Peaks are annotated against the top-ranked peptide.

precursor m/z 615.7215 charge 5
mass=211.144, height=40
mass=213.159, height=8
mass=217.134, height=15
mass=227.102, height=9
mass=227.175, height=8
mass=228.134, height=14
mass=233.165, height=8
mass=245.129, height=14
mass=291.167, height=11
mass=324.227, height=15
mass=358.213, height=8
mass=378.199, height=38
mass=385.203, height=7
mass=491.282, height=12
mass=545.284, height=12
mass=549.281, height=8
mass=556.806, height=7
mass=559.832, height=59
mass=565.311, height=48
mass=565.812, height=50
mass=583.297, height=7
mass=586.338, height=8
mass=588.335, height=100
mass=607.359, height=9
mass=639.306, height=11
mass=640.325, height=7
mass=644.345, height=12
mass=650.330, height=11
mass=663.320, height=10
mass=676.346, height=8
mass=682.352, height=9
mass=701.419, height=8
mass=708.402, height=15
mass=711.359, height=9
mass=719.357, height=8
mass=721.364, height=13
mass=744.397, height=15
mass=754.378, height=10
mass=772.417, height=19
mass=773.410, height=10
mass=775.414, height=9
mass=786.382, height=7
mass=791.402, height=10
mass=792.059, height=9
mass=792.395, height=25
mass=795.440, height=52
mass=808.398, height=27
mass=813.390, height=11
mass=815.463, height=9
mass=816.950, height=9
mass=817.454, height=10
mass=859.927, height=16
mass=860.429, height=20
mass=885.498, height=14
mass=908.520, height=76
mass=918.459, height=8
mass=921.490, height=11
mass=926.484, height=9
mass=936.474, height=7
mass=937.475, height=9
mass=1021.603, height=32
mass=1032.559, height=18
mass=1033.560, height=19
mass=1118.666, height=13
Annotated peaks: y3 at 291.167, y4 at 378.199, y5 at 491.282, y6 at 588.335, y7 at 701.419, b19 3+ at 711.359, b15 2+ at 791.402, b21 3+ at 792.059, y8 at 815.463, b16 2+ at 859.927, b16 2+ 13C at 860.429, b9-H2O at 918.459, b9 at 936.474
Rank 1: AFGHHSVSLLDGGFRHWLNQNLPISSGK
Confidence in the match: very likely, 90%
Mods: none
Molecular formula: C139H208N42O38
Mass error: +2.5 ppm
Bond coverage: 10 of 27
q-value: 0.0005
Taxon: Mus musculus
Measured neutral mass: 3073.571 Da
Order taken from the database: A1-L9, L10-R15, W17-N19, S26-K28
Further peaks fit a co-eluting peptide: IPILSTFLTAR [z=2] - b2 at 211.144, b3 at 324.227, y5 at 607.359, y6 at 708.402, y7 at 795.440, y8 at 908.520, y9 at 1021.603, y10 at 1118.666

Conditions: The origin of the sample is Mus musculus. The sample: genotype: wild type. Proteins were subjected to digestion with trypsin. Instrument and fragmentation method: Q Exactive Plus, HCD.